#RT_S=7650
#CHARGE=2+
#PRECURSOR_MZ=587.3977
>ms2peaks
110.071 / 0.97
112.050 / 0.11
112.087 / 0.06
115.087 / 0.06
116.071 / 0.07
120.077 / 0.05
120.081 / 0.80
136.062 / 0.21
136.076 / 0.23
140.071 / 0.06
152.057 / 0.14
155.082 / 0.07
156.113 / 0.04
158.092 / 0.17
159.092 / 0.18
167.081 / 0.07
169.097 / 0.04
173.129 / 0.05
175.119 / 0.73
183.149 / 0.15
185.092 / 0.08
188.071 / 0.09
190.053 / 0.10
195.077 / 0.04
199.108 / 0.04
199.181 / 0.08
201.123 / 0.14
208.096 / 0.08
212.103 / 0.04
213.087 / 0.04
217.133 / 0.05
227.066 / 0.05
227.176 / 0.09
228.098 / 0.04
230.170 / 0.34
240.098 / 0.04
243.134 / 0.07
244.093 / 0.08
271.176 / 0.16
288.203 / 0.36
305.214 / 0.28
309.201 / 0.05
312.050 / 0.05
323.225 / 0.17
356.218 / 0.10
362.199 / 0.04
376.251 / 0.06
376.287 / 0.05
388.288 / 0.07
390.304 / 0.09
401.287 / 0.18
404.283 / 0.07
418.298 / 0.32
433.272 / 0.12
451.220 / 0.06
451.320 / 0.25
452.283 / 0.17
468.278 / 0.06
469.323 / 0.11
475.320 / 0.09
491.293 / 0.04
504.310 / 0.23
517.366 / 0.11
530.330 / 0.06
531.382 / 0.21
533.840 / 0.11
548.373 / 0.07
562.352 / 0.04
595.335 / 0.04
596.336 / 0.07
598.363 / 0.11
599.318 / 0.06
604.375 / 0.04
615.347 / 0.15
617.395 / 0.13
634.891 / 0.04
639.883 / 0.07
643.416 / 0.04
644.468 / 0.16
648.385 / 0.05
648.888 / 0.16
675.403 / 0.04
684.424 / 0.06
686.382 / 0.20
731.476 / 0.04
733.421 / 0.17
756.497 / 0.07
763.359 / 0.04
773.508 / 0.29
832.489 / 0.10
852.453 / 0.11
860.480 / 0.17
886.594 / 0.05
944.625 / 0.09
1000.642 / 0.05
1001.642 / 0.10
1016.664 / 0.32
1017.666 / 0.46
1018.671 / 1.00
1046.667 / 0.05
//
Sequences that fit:
1) [+304.2071]-LLIELLR | 0.80
2) [+304.2071]-LLIELIR | 0.15
I/L variants: identical fragment masses.
What each peak is (first sequence): 112.087 (Imm-R-NH3) | 158.092 (y1-NH3) | 175.119 (y1) | 271.176 (y2-NH3) | 288.203 (y2) | 305.214 (cleaved tag) | 356.218 (internal LIE) | 390.304 (a1) | 401.287 (y3) | 418.298 (b1) | 530.330 (y4) | 531.382 (b2) | 643.416 (y5) | 644.468 (b3) | 756.497 (y6) | 773.508 (b4) | 886.594 (b5)

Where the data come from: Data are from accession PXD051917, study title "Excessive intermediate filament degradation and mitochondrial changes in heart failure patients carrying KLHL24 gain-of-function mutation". The material is from Homo sapiens. Peptides were generated by digestion with trypsin. Setup: Orbitrap Exploris 480, HCD.